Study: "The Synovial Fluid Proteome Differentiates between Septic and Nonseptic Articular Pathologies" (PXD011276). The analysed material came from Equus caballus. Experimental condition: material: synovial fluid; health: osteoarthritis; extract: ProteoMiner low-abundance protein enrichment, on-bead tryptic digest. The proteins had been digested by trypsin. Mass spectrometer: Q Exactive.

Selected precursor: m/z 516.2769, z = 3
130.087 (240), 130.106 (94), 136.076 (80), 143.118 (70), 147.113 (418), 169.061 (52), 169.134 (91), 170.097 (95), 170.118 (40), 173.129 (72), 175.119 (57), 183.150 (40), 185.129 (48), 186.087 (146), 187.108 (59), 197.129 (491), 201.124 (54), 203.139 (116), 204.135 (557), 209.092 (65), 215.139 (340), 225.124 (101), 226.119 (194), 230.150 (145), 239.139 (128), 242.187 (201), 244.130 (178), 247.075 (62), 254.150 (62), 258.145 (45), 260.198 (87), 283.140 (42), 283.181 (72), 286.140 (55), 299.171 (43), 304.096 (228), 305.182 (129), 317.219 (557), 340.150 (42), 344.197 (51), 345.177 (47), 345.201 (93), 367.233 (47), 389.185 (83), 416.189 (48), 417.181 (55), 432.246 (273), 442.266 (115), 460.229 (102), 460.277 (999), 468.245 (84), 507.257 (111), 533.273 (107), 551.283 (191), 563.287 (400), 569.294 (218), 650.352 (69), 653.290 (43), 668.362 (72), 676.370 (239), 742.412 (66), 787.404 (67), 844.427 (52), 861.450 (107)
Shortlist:
1) EIDKTVGQLMDGLK	high, 99%
PTMs: none | Elemental formula: C66H115N17O23S | Precursor error: +1.1 ppm | Explained intensity: 43% | Cleavages seen: 7 of 13 | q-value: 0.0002 | From protein: Autotaxin (ENPP2, A0A3Q2HYR4) | Species: Equus caballus
Explained peaks:
  317.219 y3
  147.113 y1
  563.287 y5
  215.139 a2
  432.246 y4
  130.087 y1-NH3
  676.370 y6
  304.096 int. MDG
  569.294 b5-H2O
  242.187 y2-H2O
  861.450 y8
  225.124 b2-H2O
  260.198 y2
  468.245 b4-H2O
  668.362 b6-H2O
  787.404 y7-NH3
  286.140 int. DGL
  417.181 int. LMDG
  844.427 y8-NH3
  345.177 int. DKT
  258.145 int. TVG
  299.171 int. GQL
  340.150 b3-H2O